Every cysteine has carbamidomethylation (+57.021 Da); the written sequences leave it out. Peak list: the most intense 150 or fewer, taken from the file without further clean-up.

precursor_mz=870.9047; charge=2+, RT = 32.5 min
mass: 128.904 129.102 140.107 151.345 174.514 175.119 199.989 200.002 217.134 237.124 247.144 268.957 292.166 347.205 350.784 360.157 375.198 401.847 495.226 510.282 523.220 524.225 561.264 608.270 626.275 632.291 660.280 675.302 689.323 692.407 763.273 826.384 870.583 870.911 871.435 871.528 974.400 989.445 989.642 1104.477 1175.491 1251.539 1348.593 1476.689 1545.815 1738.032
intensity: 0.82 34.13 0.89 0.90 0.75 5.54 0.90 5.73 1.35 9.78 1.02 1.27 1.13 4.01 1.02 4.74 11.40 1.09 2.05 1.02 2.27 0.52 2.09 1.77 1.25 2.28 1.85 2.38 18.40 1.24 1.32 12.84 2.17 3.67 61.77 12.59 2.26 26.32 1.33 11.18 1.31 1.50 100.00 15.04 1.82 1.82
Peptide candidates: {"TYKPFDYHGAADAER": "99%"}
Theoretical neutral mass: 1739.7903 Da; Explained intensity: 60%; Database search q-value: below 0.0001; Source protein: Pyruvate:ferredoxin (Flavodoxin) oxidoreductase (nifJ, A0AAE6IUL6); Protein positions: 257-271
Annotation: [(1348.593, "y12"), (989.445, "y9"), (689.323, "y7"), (1476.689, "y13"), (826.384, "y8"), (375.198, "y3"), (1104.477, "y10"), (237.124, "a2"), (175.119, "y1"), (360.157, "int. PFD"), (523.220, "int. PFDY"), (561.264, "y5"), (495.226, "y9^2"), (660.280, "int. PFDYH"), (1251.539, "y11"), (626.275, "y11^2"), (292.166, "int. YK"), (524.225, "int. PFDY+i")]

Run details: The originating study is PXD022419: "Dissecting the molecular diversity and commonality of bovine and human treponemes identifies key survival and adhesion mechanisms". Proteins were subjected to digestion with trypsin. MS instrument: Q Exactive.